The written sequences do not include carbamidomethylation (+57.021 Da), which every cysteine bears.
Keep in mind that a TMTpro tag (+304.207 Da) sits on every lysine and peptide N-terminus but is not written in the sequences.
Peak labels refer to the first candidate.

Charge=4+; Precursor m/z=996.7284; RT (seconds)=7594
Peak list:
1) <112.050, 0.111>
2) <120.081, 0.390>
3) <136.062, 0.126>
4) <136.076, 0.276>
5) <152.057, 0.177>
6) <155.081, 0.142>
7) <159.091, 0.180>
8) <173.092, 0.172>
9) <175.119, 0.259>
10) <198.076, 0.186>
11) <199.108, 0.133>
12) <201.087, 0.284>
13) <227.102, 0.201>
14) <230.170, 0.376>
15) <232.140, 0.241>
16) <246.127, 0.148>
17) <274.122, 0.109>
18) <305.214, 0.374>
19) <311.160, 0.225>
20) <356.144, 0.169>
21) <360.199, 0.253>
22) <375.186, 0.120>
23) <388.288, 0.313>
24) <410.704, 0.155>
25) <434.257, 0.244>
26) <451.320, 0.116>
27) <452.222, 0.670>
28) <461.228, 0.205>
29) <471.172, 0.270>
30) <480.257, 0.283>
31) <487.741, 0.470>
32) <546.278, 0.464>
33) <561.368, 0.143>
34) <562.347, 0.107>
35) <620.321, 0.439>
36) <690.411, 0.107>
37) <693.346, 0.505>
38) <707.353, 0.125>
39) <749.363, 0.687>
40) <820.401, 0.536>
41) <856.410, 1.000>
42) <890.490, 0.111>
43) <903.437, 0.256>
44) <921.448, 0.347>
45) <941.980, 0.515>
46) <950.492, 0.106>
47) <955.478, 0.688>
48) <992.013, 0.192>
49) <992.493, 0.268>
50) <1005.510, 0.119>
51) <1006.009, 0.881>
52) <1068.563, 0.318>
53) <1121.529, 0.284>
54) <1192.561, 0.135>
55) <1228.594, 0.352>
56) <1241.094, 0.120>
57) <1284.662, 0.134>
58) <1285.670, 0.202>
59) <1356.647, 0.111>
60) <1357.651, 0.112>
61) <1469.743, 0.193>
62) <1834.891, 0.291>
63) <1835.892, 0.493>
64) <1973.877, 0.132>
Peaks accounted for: 175.119 (y1), 232.140 (y2), 360.199 (y3), 546.278 (y4), 693.346 (y5), 856.410 (y6), 955.478 (y7), 1068.563 (y8), 1228.594 (y9), 1356.647 (y10), 1973.877 (y15), 434.257 (b1), 620.321 (b3), 749.363 (b4), 820.401 (b5), 921.448 (b6), 992.493 (b7), 1121.529 (b8), 1192.561 (b9), 941.980 (b12++), 1006.009 (b13++), 1241.094 (b17++), 903.437 (b6-H2O), 155.081 (internal AT-H2O), 173.092 (internal AT), 199.108 (internal PE-CO), 201.087 (internal EA), 227.102 (internal PE), 246.127 (internal CI-CO), 274.122 (internal CI), 356.144 (internal PEE), 471.172 (internal PEED), 561.368 (internal KQ), 690.411 (internal EKQ), 120.081 (imm. F), 136.076 (imm. Y), 159.091 (imm. W), 305.214 (cleaved tag), 1357.651 (y10 isotope)
First choice: EGEEATAEAEEKQPEEDFQCIVYFWQGR
Reliability: very high
Mods: only the fixed ones
Formula: C163[13C]14H261N39[15N]4O59S
Matched intensity: 69%
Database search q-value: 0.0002
Organism: Homo sapiens

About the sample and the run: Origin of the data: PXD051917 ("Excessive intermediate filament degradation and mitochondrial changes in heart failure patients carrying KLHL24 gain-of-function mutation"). Taxon: Homo sapiens. Protein cleavage by trypsin. Setup: Orbitrap Exploris 480, HCD.